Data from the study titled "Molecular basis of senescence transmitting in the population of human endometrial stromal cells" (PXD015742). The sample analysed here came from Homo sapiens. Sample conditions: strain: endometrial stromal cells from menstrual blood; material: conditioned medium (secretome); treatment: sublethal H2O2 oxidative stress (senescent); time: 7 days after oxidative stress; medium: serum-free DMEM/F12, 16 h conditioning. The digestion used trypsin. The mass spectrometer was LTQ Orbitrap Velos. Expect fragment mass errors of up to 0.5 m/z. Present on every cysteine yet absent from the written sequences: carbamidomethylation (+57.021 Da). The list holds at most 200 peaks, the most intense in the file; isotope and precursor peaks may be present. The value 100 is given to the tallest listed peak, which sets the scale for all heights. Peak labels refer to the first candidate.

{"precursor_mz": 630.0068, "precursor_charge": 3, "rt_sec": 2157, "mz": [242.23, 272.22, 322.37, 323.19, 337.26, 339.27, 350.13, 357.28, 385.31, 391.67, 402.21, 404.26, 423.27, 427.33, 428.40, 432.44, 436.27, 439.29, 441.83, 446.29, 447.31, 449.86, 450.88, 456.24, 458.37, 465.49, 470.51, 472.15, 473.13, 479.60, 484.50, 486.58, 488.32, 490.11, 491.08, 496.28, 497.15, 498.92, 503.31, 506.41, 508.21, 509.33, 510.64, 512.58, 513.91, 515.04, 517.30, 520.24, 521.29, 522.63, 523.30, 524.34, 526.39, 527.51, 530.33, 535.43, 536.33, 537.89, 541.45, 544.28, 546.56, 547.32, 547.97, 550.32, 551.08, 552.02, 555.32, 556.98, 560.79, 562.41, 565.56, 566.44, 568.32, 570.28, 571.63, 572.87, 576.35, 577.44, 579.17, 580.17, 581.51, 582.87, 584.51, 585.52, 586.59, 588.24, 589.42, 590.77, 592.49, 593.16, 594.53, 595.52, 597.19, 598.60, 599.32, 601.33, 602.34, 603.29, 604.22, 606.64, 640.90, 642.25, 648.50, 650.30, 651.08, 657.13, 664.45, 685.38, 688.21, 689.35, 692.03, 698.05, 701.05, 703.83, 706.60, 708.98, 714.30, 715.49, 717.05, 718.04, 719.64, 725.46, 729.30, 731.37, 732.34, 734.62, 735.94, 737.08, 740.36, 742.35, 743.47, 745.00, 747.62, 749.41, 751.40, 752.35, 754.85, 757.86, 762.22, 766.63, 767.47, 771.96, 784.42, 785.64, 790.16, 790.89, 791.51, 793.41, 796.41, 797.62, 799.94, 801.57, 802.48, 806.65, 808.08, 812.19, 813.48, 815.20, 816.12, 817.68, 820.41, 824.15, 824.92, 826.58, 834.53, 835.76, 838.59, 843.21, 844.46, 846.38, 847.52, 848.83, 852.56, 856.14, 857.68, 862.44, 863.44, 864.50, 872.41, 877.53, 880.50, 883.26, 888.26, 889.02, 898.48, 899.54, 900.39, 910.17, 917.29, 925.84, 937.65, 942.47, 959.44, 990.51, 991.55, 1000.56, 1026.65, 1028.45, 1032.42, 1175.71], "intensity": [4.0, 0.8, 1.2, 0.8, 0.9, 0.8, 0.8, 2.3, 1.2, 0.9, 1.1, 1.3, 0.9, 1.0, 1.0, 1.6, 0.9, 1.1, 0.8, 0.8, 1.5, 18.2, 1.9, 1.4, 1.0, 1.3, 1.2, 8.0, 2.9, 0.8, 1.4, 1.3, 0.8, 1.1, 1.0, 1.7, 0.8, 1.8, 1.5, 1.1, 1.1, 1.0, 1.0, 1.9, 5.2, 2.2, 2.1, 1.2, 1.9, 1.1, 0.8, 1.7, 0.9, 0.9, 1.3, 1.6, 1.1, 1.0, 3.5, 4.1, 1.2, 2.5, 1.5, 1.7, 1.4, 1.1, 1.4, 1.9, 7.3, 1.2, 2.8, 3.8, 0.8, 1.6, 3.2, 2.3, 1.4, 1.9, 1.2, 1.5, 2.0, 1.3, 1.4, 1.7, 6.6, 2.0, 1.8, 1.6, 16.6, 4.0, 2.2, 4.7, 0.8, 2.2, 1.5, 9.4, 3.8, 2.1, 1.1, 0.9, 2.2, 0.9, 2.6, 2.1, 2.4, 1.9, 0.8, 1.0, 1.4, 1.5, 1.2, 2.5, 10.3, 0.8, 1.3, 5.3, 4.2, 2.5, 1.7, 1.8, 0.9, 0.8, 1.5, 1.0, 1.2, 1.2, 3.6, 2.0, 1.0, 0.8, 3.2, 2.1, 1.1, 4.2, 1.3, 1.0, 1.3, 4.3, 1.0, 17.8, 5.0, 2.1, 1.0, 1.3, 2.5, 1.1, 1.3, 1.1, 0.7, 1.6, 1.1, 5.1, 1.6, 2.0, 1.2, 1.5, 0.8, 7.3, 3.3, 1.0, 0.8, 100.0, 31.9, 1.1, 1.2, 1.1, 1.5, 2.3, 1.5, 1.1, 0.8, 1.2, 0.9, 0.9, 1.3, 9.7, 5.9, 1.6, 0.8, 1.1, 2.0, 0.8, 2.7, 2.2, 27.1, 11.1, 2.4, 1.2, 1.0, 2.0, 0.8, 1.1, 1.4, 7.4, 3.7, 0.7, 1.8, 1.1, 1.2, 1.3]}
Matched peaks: 472.15 = y4 | 601.33 = y5 | 714.30 = y6 | 898.48 = y8 | 449.86 = y8++ | 513.91 = y9++ | 701.05 = y12++ | 766.63 = y13++ | 824.15 = y14++ | 592.49 = y15+++ | 242.23 = b2 | 357.28 = b3 | 749.41 = b6 | 862.44 = b7 | 990.51 = b8 | 708.98 = b12++ | 473.13 = y4 isotope | 602.34 = y5 isotope | 715.49 = y6 isotope | 863.44 = b7 isotope | 899.54 = y8 isotope | 991.55 = b8 isotope
Putative peptide: LKDMTCLKPSIESPLR (prob. 99%)
Mods: only the fixed ones
Elemental formula: C81H142N22O25S2
Mass error: +1.5 ppm
Explained intensity: 46%
Bond coverage: 10 of 15
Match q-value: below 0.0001
Observed mass: 1886.999 Da